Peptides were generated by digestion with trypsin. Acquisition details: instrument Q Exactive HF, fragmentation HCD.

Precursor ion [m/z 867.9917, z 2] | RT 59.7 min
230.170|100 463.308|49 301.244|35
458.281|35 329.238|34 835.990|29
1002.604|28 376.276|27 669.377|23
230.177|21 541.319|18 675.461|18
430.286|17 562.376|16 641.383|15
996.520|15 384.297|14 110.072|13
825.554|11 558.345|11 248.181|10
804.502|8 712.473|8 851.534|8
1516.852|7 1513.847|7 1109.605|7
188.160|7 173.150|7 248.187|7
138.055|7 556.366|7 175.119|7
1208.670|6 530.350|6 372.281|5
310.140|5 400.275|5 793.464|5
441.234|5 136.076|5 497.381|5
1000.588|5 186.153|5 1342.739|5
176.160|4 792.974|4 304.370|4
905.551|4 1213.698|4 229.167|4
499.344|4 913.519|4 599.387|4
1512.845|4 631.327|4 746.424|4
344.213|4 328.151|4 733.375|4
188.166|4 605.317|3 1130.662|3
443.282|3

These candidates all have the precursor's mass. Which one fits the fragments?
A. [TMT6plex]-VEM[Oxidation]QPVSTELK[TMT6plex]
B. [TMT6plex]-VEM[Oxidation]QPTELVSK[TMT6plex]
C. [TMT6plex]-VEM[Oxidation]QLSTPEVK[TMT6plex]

It's B: [TMT6plex]-VEM[Oxidation]QPTELVSK[TMT6plex]. Tally of matched b and y ions: 8 for A, 12 for B and 7 for C.

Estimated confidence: 0.99
Fragment assignments:
230.170,tag ion
301.244,a1
310.140,internal PTE-H2O
328.151,internal PTE
329.238,b1
376.276,y1
430.286,a2
441.234,internal PTEL
458.281,b2
463.308,y2
541.319,b3-CH4SO
562.376,y3
605.317,b3
669.377,b4-CH4SO
675.461,y4
733.375,b4
804.502,y5
835.990,p-CH4SO^2+
905.551,y6
996.520,b7-CH4SO
1002.604,y7
1109.605,b8-CH4SO
1130.662,y8
1208.670,b9-CH4SO
1213.698,y9-CH4SO
1342.739,y10-CH4SO